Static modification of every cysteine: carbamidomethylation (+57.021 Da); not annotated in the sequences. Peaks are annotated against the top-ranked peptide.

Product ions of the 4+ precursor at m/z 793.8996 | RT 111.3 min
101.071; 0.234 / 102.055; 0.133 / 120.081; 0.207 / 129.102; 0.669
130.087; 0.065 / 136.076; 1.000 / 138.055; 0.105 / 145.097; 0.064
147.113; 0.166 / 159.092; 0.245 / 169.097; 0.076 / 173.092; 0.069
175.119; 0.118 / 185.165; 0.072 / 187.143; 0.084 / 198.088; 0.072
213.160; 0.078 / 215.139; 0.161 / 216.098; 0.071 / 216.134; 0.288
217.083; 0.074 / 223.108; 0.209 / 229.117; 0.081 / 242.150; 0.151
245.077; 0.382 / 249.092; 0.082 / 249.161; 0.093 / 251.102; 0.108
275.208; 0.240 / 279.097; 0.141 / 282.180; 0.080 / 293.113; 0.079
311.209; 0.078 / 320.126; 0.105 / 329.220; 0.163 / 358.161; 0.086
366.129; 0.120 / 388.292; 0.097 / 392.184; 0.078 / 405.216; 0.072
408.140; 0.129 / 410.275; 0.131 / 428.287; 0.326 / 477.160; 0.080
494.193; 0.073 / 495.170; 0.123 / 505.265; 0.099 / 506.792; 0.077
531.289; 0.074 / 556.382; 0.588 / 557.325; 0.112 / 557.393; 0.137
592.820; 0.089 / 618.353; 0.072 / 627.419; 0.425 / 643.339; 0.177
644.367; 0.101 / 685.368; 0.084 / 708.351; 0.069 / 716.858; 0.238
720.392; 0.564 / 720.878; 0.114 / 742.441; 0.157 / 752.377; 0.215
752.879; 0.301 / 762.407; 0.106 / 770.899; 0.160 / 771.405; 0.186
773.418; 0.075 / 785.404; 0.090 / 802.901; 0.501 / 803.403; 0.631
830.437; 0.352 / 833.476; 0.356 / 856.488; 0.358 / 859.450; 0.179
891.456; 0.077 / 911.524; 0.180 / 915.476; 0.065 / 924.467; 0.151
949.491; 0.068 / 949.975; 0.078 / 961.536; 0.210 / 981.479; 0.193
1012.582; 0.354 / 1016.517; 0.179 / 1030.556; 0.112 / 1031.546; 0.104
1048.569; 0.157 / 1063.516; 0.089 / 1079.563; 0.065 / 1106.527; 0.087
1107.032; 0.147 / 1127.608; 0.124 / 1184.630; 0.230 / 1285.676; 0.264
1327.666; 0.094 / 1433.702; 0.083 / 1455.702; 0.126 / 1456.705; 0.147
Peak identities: [(147.113, "y(1)"), (275.208, "y(2)"), (388.292, "y(3)"), (556.382, "y(5)"), (627.419, "y(6)"), (742.441, "y(7)"), (856.488, "y(8)"), (1012.582, "y(10)"), (506.792, "y(10)++"), (1127.608, "y(11)"), (1184.630, "y(12)"), (592.820, "y(12)++"), (1285.676, "y(13)"), (643.339, "y(13)++"), (716.858, "y(14)++"), (752.377, "y(15)++"), (802.901, "y(16)++"), (859.450, "y(17)++"), (981.479, "y(19)++"), (1106.527, "y(21)++"), (216.134, "b(2)"), (329.220, "b(3)"), (428.287, "b(4)"), (557.325, "b(5)"), (720.392, "b(6)"), (833.476, "b(7)"), (961.536, "b(8)"), (1048.569, "b(9)"), (1455.702, "b(12)"), (129.102, "y(1)-H2O"), (130.087, "y(1)-NH3"), (708.351, "y(14)-NH3++"), (770.899, "y(16)-CH4SO++"), (311.209, "b(3)-H2O"), (410.275, "b(4)-H2O"), (1030.556, "b(9)-H2O"), (1031.546, "b(9)-NH3"), (145.097, "internal TA-CO"), (169.097, "internal AP"), (173.092, "internal TA"), (185.165, "internal IV-CO"), (187.143, "internal IT-CO"), (198.088, "internal QS-H2O"), (213.160, "internal IV"), (215.139, "internal IT"), (216.098, "internal QS"), (217.083, "internal DE-CO"), (223.108, "internal SY-CO"), (229.117, "internal VE"), (242.150, "internal LQ"), (245.077, "internal DE"), (249.092, "internal M[Oxidation]T"), (251.102, "internal SY"), (279.097, "internal YD"), (282.180, "internal PAL"), (293.113, "internal EY"), (320.126, "internal TAM[Oxidation]"), (358.161, "internal DEI"), (366.129, "internal SYD"), (392.184, "internal VEY"), (405.216, "internal YLQ"), (408.140, "internal YDE"), (495.170, "internal SYDE"), (505.265, "internal IVEY"), (101.071, "imm(Q)"), (102.055, "imm(E)"), (136.076, "imm(Y)"), (752.879, "y(15)++ isotope"), (771.405, "y(16)-CH4SO++ isotope"), (803.403, "y(16)++ isotope"), (1107.032, "y(21)++ isotope"), (1456.705, "b(12) isotope")]
Top hit: SKIVEYLQSYDEITAM[Oxidation]TGDGVNDAPALKK - 99%
Modifications: oxidation on M16; Elemental formula: C138H222N34O49S; Intensity explained: 81%; Protein match: Sarcoplasmic/endoplasmic reticulum calcium ATPase 1 (Atp2a1, Q8R429); Position in protein: 685-713; Protein's organism: Mus musculus; Residues whose order the peaks leave open: S1-K2, D11-E12, G20-V21, P25-A26

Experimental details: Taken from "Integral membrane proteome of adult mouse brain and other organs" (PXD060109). Sampled organism(s): Mus musculus. Sample conditions: genotype: wild type; material: skeletal muscle; extract: integral membrane fraction (carbonate-extracted); time: adult. Digested with trypsin.